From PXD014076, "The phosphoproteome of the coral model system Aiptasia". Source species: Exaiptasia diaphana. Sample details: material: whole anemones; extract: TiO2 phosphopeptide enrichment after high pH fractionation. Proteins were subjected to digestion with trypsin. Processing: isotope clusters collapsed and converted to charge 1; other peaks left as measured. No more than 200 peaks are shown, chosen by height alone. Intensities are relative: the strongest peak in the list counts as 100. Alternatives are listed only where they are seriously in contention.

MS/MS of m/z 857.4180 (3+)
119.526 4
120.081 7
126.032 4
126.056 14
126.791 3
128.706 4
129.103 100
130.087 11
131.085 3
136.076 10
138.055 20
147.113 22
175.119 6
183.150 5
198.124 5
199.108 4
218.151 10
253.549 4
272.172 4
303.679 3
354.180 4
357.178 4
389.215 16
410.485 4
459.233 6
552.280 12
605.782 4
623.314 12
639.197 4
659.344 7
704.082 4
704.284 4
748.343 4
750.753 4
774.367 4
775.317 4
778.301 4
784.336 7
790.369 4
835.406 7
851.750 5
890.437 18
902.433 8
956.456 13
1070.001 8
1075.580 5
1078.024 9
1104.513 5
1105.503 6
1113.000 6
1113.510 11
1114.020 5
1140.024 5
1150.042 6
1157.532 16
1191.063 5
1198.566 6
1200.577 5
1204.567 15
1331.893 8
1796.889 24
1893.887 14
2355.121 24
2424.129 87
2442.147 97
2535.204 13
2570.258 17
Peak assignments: 129.103 (y1-18), 2442.147 (y23), 2424.129 (b23), 1796.889 (y16), 2355.121 (y22), 147.113 (y1), 890.437 (y16-17^2), 2570.258 (precursor), 389.215 (y4), 1893.887 (y17-18), 956.456 (y17^2), 623.314 (y6), 552.280 (y5), 130.087 (y1-17), 1113.510 (y10), 218.151 (y2), 136.076 (imm. Y), 902.433 (b9), 659.344 (b7), 198.124 (b2-18), 851.750 (precursor-17^3), 774.367 (b8), 199.108 (b2-17), 605.782 (y11-17^2)
Best candidate: KSGGSLEDQVIQTNPILEAYGNAK with a calcium ion in place of two protons (+37.947 Da); the site is not settled, 40%